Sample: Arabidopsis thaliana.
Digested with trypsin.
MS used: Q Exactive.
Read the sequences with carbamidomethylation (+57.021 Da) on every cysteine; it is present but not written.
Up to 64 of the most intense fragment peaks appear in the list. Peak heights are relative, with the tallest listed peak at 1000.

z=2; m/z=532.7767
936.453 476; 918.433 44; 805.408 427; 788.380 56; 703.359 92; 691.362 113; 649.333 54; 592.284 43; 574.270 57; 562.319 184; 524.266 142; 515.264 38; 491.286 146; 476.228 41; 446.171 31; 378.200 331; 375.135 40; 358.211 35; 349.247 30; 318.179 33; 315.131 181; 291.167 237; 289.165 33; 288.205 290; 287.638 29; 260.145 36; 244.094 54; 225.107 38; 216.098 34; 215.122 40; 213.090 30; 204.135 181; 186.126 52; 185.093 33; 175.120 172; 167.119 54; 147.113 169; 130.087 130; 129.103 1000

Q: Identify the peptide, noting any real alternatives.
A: KMNEALSSGK (firm, 99%)

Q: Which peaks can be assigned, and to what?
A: 147.113 y1; 204.135 y2; 291.167 y3; 378.200 y4; 491.286 y5; 562.319 y6; 691.362 y7; 805.408 y8; 936.453 y9; 260.145 b2; 574.270 b5; 287.638 b5^2+; 918.433 b9; 129.103 y1-18; 130.087 y1-17; 186.126 y2-18; 788.380 y8-17; 524.266 prec-17^2+; 216.098 NE-28 internal; 244.094 NE internal; 315.131 NEA internal; 375.135 MNE internal; 446.171 MNEA internal

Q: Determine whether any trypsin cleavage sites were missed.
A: After K1; 1 in total.

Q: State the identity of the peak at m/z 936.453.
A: The signal at m/z 936.453 corresponds to y9, namely the last 9 residues (MNEALSSGK), charge 1+.

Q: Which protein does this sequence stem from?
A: Uncharacterized protein (AXX17_At4g34080, A0A178UYH6), residues 328 to 337; number of other genes with the same peptide: 6.

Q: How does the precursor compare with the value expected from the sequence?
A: The computed m/z is 532.7739; the error is therefore +5.3 ppm.